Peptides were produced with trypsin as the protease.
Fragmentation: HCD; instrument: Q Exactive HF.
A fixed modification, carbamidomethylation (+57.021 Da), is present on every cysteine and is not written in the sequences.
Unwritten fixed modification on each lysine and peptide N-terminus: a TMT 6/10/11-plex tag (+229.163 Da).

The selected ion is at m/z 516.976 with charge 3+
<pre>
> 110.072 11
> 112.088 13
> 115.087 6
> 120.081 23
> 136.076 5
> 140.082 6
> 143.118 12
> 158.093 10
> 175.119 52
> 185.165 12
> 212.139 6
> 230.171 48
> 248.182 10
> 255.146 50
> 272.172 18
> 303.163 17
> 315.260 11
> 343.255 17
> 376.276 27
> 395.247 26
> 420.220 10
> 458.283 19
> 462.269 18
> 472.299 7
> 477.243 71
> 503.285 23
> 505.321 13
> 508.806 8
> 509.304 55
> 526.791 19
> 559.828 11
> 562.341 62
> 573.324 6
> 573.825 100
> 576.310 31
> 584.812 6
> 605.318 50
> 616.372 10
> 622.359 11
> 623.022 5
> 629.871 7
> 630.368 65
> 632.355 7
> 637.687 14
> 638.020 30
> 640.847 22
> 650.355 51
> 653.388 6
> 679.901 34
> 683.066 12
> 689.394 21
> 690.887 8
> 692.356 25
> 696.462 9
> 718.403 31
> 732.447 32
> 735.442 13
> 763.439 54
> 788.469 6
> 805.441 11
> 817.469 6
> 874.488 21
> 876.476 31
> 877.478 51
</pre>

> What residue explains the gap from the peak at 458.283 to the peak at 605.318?
A gap of 147.035 fits methionine (M) with oxidation, residue mass 147.035.

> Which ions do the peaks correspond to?
376.276: y1 +K
505.321: y2 +E
562.341: y3 +G
732.447: y5 +GI
458.283: b2 +EV
605.318: b3 +M(+15.99)
718.403: b4 +I
817.469: b5 +V
874.488: b6 +G
230.171: tag ion

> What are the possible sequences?
EVM(+15.99)IVGIGEK (99%)

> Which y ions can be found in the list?
y1, y2, y3 and y5.

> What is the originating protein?
ATP synthase F(1) complex subunit gamma, mitochondrial (Atp5f1c, P35435), residues 102 to 111; it is shared, with other genes numbering 1.

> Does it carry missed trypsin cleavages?
Missed cleavages: none.

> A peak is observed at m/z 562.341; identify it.
mz=562.341; ion=y3; description=the last 3 residues (GEK), charge 1+